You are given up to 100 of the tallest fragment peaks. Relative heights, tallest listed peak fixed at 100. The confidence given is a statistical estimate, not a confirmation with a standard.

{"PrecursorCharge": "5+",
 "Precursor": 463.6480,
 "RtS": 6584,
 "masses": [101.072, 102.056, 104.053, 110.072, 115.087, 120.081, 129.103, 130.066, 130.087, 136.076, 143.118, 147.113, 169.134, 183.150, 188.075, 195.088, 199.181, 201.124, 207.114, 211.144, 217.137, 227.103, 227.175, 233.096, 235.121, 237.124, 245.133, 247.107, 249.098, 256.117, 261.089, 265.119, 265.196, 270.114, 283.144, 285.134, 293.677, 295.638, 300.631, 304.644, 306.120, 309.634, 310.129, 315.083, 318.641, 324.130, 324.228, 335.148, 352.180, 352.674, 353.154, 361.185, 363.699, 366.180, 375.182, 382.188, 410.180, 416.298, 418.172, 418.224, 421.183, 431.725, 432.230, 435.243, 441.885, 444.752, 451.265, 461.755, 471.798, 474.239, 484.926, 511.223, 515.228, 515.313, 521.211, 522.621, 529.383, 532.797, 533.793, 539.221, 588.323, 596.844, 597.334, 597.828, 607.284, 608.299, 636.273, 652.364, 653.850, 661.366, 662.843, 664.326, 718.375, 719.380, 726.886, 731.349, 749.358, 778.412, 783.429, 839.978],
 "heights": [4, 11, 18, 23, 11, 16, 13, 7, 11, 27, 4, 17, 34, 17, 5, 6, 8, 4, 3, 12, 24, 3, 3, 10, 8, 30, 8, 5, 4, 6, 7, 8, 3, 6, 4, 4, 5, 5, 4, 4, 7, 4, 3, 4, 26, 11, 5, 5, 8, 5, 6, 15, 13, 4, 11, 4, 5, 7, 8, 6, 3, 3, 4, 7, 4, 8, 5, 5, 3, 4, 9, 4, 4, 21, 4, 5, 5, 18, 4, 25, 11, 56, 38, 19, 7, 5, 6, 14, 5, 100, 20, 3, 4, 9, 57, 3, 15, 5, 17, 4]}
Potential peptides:
* SQHGEPLLMEYSRQELLRK [0.99]
Elemental formula: C100H164N30O31S
Theoretical neutral mass: 2313.1899 Da
Measured neutral mass: 2313.204 Da
Annotated peaks: 101.072 imm(Q), 102.056 imm(E), 104.053 imm(M), 110.072 imm(H), 129.103 y1-H2O, 130.087 y1-NH3, 136.076 imm(Y), 147.113 y1, 183.150 internal-PL-CO, 195.088 internal-HG, 199.181 internal-LL-CO, 211.144 internal-PL, 217.137 internal-LM-CO, 227.103 internal-EP, 227.175 internal-LL, 233.096 internal-ME-CO, 245.133 internal-LM, 261.089 internal-ME, 265.196 y4^2+, 270.114 b5^2+, 306.120 internal-HGE-H2O, 309.634 b6-H2O^2+, 310.129 b6-NH3^2+, 318.641 b6^2+, 324.130 internal-HGE, 324.228 internal-PLL, 335.148 b3-H2O, 353.154 b3, 366.180 b7-H2O^2+, 375.182 b7^2+, 410.180 b4, 416.298 y3, 421.183 internal-HGEP, 431.725 b8^2+, 432.230 b8^2+ isotope, 471.798 y7^2+, 484.926 y11^3+, 511.223 a5, 515.313 y8^2+, 521.211 b5-H2O, 522.621 y12^3+, 529.383 y4, 539.221 b5, 596.844 y9^2+, 636.273 b6, 652.364 y10-H2O^2+, 661.366 y10^2+, 718.375 y11-NH3^2+, 726.886 y11^2+, 731.349 b7-H2O, 749.358 b7, 783.429 y12^2+, 839.978 y13^2+

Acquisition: The sample comes from Homo sapiens. Sample details: method: Q Exactive, LC-MS/MS. The protein sample was treated with trypsin for digestion. Peptides were fragmented with HCD.